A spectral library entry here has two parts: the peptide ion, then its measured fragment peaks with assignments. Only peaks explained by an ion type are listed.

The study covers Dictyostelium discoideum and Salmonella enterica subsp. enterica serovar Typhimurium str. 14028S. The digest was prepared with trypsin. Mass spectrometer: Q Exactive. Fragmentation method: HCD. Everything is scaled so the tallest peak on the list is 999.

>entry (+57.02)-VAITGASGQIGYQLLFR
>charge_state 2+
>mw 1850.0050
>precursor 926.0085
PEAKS
moz 120.081 | RelativeIntensity 14 | label F immonium
moz 129.102 | RelativeIntensity 440 | label a1
moz 129.111 | RelativeIntensity 16 | label R immonium
moz 136.075 | RelativeIntensity 16 | label Y immonium
moz 143.118 | RelativeIntensity 13 | label int IG-CO
moz 171.112 | RelativeIntensity 12 | label int IG
moz 175.119 | RelativeIntensity 76 | label y1
moz 187.143 | RelativeIntensity 16 | label int IT-CO
moz 197.127 | RelativeIntensity 11 | label int IT-H2O
moz 200.138 | RelativeIntensity 539 | label a2
moz 215.138 | RelativeIntensity 100 | label int IT
moz 228.133 | RelativeIntensity 999 | label b2
moz 254.148 | RelativeIntensity 34 | label int ITG-H2O
moz 272.160 | RelativeIntensity 17 | label int ITG
moz 273.120 | RelativeIntensity 27 | label int SGQ
moz 286.175 | RelativeIntensity 29 | label int AIT
moz 313.222 | RelativeIntensity 11 | label a3
moz 322.186 | RelativeIntensity 105 | label y2
moz 341.217 | RelativeIntensity 249 | label b3
moz 343.197 | RelativeIntensity 28 | label int AITG
moz 424.254 | RelativeIntensity 17 | label b4-H2O
moz 435.269 | RelativeIntensity 77 | label y3
moz 442.266 | RelativeIntensity 91 | label b4
moz 481.275 | RelativeIntensity 127 | label b5-H2O
moz 499.287 | RelativeIntensity 68 | label b5
moz 548.352 | RelativeIntensity 63 | label y4
moz 570.323 | RelativeIntensity 69 | label b6
moz 639.339 | RelativeIntensity 12 | label b7-H2O
moz 657.350 | RelativeIntensity 16 | label b7
moz 676.410 | RelativeIntensity 54 | label y5
moz 747.389 | RelativeIntensity 10 | label y14-NH3 2+
moz 839.478 | RelativeIntensity 60 | label y6
moz 842.429 | RelativeIntensity 10 | label b9
moz 896.494 | RelativeIntensity 311 | label y7
moz 955.511 | RelativeIntensity 13 | label b10
moz 1009.576 | RelativeIntensity 142 | label y8
moz 1137.650 | RelativeIntensity 69 | label y9
moz 1194.659 | RelativeIntensity 215 | label y10
moz 1264.655 | RelativeIntensity 14 | label y11-NH3
moz 1281.692 | RelativeIntensity 284 | label y11
moz 1352.728 | RelativeIntensity 113 | label y12
moz 1392.736 | RelativeIntensity 40 | label y13-NH3
moz 1409.748 | RelativeIntensity 260 | label y13
moz 1493.770 | RelativeIntensity 26 | label y14-NH3
moz 1510.793 | RelativeIntensity 389 | label y14
moz 1623.890 | RelativeIntensity 114 | label y15
moz 1694.912 | RelativeIntensity 16 | label y16
Confidence in the match: 0.85

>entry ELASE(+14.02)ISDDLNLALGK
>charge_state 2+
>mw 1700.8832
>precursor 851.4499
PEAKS
moz 102.055 | RelativeIntensity 40 | label a1
moz 129.102 | RelativeIntensity 144 | label y1-H2O
moz 130.086 | RelativeIntensity 45 | label y1-NH3
moz 131.081 | RelativeIntensity 43 | label int AS-CO
moz 141.065 | RelativeIntensity 33 | label int AS-H2O
moz 147.112 | RelativeIntensity 78 | label y1
moz 159.076 | RelativeIntensity 72 | label int AS
moz 186.123 | RelativeIntensity 36 | label y2-H2O
moz 203.102 | RelativeIntensity 31 | label int SE(+14.02)-CO
moz 204.133 | RelativeIntensity 330 | label y2
moz 213.087 | RelativeIntensity 142 | label int SE(+14.02)-H2O
moz 215.138 | RelativeIntensity 673 | label a2
moz 225.122 | RelativeIntensity 110 | label b2-H2O
moz 231.096 | RelativeIntensity 215 | label int SE(+14.02)
moz 243.133 | RelativeIntensity 422 | label b2
moz 254.147 | RelativeIntensity 26 | label int LAS-H2O
moz 272.160 | RelativeIntensity 28 | label int LAS
moz 284.122 | RelativeIntensity 246 | label int ASE(+14.02)-H2O
moz 296.159 | RelativeIntensity 120 | label b3-H2O
moz 302.133 | RelativeIntensity 100 | label int ASE(+14.02)
moz 314.169 | RelativeIntensity 121 | label b3
moz 317.216 | RelativeIntensity 276 | label y3
moz 318.091 | RelativeIntensity 28 | label int SDD
moz 343.157 | RelativeIntensity 39 | label int DLN
moz 383.190 | RelativeIntensity 142 | label b4-H2O
moz 388.254 | RelativeIntensity 311 | label y4
moz 401.204 | RelativeIntensity 34 | label b4
moz 415.219 | RelativeIntensity 30 | label int LASE(+14.02)
moz 431.174 | RelativeIntensity 96 | label int ISDD
moz 501.340 | RelativeIntensity 171 | label y5
moz 516.263 | RelativeIntensity 36 | label a5
moz 526.249 | RelativeIntensity 218 | label b5-H2O
moz 544.260 | RelativeIntensity 132 | label b5
moz 615.379 | RelativeIntensity 158 | label y6
moz 639.332 | RelativeIntensity 28 | label b6-H2O
moz 728.459 | RelativeIntensity 156 | label y7
moz 958.516 | RelativeIntensity 179 | label y9
moz 1045.547 | RelativeIntensity 999 | label y10
moz 1158.634 | RelativeIntensity 405 | label y11
moz 1301.691 | RelativeIntensity 150 | label y12
moz 1388.727 | RelativeIntensity 188 | label y13
Confidence in the match: 0.90